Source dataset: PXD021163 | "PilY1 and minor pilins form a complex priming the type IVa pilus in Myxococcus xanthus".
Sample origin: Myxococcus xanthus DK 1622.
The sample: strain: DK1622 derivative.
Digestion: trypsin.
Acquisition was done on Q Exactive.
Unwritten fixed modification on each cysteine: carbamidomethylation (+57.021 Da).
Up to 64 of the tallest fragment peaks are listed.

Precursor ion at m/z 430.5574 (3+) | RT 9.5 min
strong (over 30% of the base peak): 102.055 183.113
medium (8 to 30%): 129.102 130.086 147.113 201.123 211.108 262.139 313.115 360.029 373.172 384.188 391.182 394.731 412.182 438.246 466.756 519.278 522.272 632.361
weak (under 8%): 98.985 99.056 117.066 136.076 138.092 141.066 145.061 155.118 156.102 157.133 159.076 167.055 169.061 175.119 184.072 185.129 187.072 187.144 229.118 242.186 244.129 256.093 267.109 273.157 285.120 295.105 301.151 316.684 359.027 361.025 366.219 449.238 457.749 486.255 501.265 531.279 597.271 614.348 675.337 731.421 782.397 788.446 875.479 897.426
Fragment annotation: 102.055 = a1, 117.066 = int(GS-CO), 129.102 = y1-H2O, 130.086 = y1-NH3, 145.061 = int(GS), 147.113 = y1, 159.076 = int(EG-CO), 169.061 = int(EG-H2O), 187.072 = int(EG), 201.123 = a2, 211.108 = b2-H2O, 229.118 = b2, 242.186 = int(IK), 244.129 = y2-H2O, 262.139 = y2, 301.151 = int(GSGV), 316.684 = y5 2+, 366.219 = y6 2+, 373.172 = y3-H2O, 391.182 = y3, 394.731 = y7 2+, 438.246 = y8 2+, 457.749 = y9-H2O 2+, 466.756 = y9 2+, 486.255 = int(IKED), 501.265 = y4-H2O, 519.278 = y4, 522.272 = y10-H2O 2+, 531.279 = y10 2+, 614.348 = y5-H2O, 632.361 = y5, 788.446 = y7, 875.479 = y8
Call: EVEGSGVIKEDK - 99%
Elemental formula: C54H92N14O22 | Theoretical neutral mass: 1288.6511 Da | Explained intensity: 56% | Backbone bonds with an ion: 10 of 11 | Protein match: Tetratricopeptide repeat protein (MXAN_4870, Q1D2U5) | Residues: 436-447 | Stretches of unproven order: E1-V2